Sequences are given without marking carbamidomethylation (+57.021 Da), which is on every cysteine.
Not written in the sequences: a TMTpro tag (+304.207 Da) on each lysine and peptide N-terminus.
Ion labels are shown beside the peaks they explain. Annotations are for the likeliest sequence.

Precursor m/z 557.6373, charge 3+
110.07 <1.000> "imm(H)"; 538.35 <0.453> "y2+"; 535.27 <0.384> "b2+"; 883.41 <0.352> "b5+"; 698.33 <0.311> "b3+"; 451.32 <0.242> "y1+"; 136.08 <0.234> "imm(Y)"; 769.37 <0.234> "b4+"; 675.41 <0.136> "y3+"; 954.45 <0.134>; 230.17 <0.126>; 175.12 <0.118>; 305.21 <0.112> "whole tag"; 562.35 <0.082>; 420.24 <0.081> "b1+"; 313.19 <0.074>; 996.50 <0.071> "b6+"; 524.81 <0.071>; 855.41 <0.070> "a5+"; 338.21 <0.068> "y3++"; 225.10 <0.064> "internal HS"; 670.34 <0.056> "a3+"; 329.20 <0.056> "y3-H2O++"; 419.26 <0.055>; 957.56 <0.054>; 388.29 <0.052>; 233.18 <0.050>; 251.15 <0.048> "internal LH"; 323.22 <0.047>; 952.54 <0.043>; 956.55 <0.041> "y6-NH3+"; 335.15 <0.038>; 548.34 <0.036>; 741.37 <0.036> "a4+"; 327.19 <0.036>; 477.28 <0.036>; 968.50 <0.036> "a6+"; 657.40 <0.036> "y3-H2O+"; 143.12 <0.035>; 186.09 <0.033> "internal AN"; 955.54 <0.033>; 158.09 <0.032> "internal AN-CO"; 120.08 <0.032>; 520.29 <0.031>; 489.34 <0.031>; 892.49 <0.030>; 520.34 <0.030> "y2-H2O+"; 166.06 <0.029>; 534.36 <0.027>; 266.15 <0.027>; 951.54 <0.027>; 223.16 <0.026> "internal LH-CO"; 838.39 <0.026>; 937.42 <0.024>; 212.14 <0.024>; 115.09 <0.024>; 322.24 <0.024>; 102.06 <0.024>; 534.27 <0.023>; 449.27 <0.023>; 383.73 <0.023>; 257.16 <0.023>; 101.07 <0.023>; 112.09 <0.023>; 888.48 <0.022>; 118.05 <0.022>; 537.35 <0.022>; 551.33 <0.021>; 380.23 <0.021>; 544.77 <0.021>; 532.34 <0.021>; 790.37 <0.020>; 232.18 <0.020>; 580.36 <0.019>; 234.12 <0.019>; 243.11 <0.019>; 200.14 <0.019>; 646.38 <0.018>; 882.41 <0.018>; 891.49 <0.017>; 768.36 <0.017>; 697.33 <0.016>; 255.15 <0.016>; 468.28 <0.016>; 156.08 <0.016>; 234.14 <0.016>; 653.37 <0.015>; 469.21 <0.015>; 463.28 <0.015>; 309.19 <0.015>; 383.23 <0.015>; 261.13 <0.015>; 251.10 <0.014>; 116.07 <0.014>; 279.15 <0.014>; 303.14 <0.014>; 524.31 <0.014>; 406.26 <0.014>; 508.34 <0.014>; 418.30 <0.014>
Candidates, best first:
  DDYANLHSK 99%
Calculated monoisotopic mass: 1669.8921 Da | Matched intensity: 65% | Cleavages seen: 8 of 8 | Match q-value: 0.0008

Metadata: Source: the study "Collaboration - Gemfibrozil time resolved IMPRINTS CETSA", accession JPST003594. The origin of the sample is Homo sapiens. Sample details: strain: PC3; fraction: 7. Peptides were produced with trypsin as the protease. The measurements used Q Exactive as the mass spectrometer and HCD for fragmentation.